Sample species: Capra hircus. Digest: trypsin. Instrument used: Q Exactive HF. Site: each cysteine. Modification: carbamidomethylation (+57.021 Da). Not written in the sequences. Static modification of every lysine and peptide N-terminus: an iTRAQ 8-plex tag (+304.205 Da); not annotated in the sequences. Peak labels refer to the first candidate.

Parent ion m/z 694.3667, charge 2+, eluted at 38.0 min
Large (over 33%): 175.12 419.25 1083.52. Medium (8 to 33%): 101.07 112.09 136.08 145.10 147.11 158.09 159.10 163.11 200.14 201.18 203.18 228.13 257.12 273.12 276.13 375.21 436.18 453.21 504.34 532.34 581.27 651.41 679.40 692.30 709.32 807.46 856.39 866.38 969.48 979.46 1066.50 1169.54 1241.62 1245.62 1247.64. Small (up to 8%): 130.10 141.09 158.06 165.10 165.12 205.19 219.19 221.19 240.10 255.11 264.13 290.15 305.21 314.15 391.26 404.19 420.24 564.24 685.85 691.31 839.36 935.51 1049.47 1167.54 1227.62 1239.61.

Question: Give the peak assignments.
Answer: 175.12 = y1, 419.25 = b1, 532.34 = b2, 856.39 = y6, 969.48 = y7, 136.08 = Y immonium, 679.40 = b3, 158.09 = y1-NH3, 101.07 = Q immonium, 504.34 = a2, 276.13 = internal-FQ, 709.32 = y5, 807.46 = b4, 112.09 = R-NH3 immonium, 273.12 = y2-NH3, 257.12 = internal-QQ, 581.27 = y4, 453.21 = y3, 436.18 = y3-NH3, 651.41 = a3, 692.30 = y5-NH3, 290.15 = y2, 391.26 = a1, 404.19 = internal-FQQ, 564.24 = y4-NH3, 305.21 = tag ion, 685.85 = prec-NH3^2, 935.51 = b5, 691.31 = y5-H2O, 839.36 = y6-NH3

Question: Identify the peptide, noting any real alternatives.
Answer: NLFQQYDR
P(correct): 99%
Other contenders: none found

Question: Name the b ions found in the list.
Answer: b1, b2, b3, b4 and b5.